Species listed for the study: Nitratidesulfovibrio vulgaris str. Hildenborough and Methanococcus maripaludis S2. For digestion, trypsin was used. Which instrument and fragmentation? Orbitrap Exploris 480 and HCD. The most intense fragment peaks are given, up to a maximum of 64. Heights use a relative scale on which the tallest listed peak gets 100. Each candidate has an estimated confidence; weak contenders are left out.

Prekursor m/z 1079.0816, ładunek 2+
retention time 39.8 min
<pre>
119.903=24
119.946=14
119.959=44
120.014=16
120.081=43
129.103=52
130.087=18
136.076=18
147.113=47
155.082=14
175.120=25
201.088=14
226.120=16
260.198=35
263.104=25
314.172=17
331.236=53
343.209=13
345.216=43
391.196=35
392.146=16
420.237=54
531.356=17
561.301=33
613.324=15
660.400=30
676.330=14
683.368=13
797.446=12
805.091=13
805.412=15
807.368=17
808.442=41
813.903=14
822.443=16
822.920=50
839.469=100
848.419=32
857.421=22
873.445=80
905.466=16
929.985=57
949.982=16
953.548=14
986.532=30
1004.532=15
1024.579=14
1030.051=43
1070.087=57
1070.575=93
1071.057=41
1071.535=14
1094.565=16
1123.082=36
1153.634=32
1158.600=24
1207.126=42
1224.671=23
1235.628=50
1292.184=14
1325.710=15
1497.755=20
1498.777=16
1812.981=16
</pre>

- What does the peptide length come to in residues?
  The peptide has 21 residues.

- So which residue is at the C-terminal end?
  K, lysine.

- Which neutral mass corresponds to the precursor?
  The expression (m/z − 1.00728) × 2 evaluates to 2156.149 Da.

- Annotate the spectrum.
  147.113  y1 +K
260.198  y2 +I
331.236  y3 +A
531.356  y5 +SI
660.400  y6 +E
1004.532  y10
808.442  y16++
201.088  b2 +EA
314.172  b3 +I
613.324  b6 +LDA
797.446  b8 +LA
953.548  b9 +R
1024.579  b10 +A
1153.634  b11 +E
1224.671  b12 +A
1325.710  b13 +T
1497.755  b15 +GD
813.903  b16++ +E
857.421  b17++ +S
129.103  y1-H2O
130.087  y1-NH3
986.532  y10-H2O
683.368  b14-NH3++
848.419  b17-H2O++
905.466  b18-NH3++
1070.087  precursor-H2O++
1070.575  precursor-NH3++

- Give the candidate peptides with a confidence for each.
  {"EAILDALARAEATGDESIAIK": 0.98}

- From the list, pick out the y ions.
  y1, y2, y3, y5, y6, y10 and y16.